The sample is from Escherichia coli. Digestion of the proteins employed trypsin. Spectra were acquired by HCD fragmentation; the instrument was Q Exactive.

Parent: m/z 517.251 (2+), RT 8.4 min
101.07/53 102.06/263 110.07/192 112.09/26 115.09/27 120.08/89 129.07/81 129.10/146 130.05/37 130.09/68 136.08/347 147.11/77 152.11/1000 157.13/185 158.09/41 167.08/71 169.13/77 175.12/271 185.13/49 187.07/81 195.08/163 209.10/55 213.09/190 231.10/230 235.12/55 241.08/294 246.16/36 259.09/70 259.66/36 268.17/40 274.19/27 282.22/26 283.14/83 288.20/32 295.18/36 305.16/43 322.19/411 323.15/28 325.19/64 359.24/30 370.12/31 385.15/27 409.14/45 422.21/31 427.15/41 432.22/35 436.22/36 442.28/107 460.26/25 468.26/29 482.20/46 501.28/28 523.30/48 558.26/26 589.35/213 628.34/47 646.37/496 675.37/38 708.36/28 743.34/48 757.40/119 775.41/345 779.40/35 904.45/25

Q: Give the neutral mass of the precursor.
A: Evaluating 2 × (m/z − 1.00728) gives 1032.487 Da.

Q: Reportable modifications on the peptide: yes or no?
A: Yes (crotonylation on K6).

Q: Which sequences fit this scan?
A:
1. EEEGAK(cr)FR, confident, 99%

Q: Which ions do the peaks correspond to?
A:
| m/z | ion |
|---|---|
| 101.07 | int GA-CO |
| 102.06 | a1 |
| 112.09 | R-NH3 immonium |
| 120.08 | F immonium |
| 129.07 | int GA |
| 158.09 | y1-NH3 |
| 175.12 | y1 |
| 187.07 | int EG |
| 231.10 | a2 |
| 241.08 | b2-H2O |
| 259.09 | b2 |
| 268.17 | int AK(cr) |
| 295.18 | y4++ |
| 305.16 | y2-NH3 |
| 322.19 | y2 |
| 325.19 | int GAK(cr) |
| 370.12 | b3-H2O |
| 427.15 | b4-H2O |
| 501.28 | y3-NH3 |
| 589.35 | y4 |
| 646.37 | y5 |
| 757.40 | y6-H2O |
| 775.41 | y6 |
| 904.45 | y7 |

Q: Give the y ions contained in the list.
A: y1, y2, y4, y5, y6 and y7.